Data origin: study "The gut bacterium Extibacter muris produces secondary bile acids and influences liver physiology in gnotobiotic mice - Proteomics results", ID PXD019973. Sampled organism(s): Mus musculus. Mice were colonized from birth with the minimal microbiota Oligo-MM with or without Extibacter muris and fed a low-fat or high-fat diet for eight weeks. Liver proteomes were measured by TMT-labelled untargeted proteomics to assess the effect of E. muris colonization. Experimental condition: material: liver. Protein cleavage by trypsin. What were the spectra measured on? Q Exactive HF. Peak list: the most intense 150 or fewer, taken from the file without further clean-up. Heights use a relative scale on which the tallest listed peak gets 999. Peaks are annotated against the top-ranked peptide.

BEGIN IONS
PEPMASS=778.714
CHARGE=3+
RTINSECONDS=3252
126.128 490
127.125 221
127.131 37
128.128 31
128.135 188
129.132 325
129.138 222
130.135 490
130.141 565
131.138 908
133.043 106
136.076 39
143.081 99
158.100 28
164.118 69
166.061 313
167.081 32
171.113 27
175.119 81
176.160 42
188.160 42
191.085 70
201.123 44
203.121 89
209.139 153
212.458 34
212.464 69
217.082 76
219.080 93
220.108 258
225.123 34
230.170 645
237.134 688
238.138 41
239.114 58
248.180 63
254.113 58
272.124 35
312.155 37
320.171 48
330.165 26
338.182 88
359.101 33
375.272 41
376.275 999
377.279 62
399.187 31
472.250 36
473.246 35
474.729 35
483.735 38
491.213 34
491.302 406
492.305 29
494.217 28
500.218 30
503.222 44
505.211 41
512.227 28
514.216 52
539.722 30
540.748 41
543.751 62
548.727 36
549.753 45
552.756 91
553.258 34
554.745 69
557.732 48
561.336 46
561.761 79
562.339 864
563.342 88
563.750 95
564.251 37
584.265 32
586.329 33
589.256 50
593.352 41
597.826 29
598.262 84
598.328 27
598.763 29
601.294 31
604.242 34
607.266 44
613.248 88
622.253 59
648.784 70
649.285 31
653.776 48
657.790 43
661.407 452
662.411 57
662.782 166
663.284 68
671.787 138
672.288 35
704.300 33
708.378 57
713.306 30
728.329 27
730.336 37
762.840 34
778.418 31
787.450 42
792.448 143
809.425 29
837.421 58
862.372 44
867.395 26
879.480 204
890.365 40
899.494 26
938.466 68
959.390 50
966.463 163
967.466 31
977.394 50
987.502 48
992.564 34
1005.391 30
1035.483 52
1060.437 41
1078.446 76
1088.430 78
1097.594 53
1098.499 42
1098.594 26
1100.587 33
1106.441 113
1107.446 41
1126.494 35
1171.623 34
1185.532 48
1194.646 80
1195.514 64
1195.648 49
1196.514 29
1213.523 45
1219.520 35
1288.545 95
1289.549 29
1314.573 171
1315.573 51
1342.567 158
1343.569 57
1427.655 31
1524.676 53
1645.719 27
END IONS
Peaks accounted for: 376.275 is y1 +K[+229.1629] | 491.302 is y2 +D | 562.339 is y3 +A | 661.407 is y4 +V | 792.448 is y5 +M | 879.480 is y6 +S | 992.564 is y7 +L | 237.134 is b2 +VH | 338.182 is b3 +T | 593.352 is b5 +VR | 708.378 is b6 +D | 837.421 is b7 +E | 966.463 is b8 +E | 483.735 is b8^2 | 1126.494 is b9 +C[+57.0215] | 563.750 is b9^2 | 1213.523 is b10 +S | 607.266 is b10^2 | 1342.567 is b11 +E | 671.787 is b11^2 | 728.329 is b12^2 +L | 320.171 is b3-H2O | 474.729 is b8-H2O^2 | 554.745 is b9-H2O^2 | 1195.514 is b10-H2O | 598.262 is b10-H2O^2 | 662.782 is b11-H2O^2 | 1524.676 is b13-H2O | 762.840 is b13-H2O^2 | 209.139 is a2 | 809.425 is a7 | 938.466 is a8 | 1098.499 is a9 | 1185.532 is a10 | 1314.573 is a11 | 171.113 is internal-VA | 191.085 is internal-SM-CO | 201.123 is internal-TV | 217.082 is internal-SE | 219.080 is internal-SM | 239.114 is internal-HT | 312.155 is internal-SEL-H2O | 330.165 is internal-SEL | 472.250 is internal-TVRD | 133.043 is C(cam) immonium | 230.170 is cleaved tag | 126.128 is tag reporter | 127.125 is tag reporter | 127.131 is tag reporter | 128.128 is tag reporter | 128.135 is tag reporter | 129.132 is tag reporter | 129.138 is tag reporter | 130.135 is tag reporter | 130.141 is tag reporter | 131.138 is tag reporter | 238.138 is b2 iso1 | 377.279 is y1 iso1 | 492.305 is y2 iso1 | 563.342 is y3 iso1 | 564.251 is b9^2 iso1 | 598.763 is b10-H2O^2 iso1 | 662.411 is y4 iso1 | 663.284 is b11-H2O^2 iso1 | 672.288 is b11^2 iso1 | 967.466 is b8 iso1 | 1196.514 is b10-H2O iso1 | 1315.573 is a11 iso1 | 1343.569 is b11 iso1
Candidate: VHTVRDEEC[+57.0215]SELSMVADK[+229.1629]
Confidence in the match: 99%
Elemental formula: C93[13C]4H161N26[15N]O35S2
Calculated mass: 2333.1194 Da
Explained intensity: 72%
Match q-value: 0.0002
Precursor neutral mass: 2333.120 Da
Order not fixed by the main ion series: V1-H2, V4-R5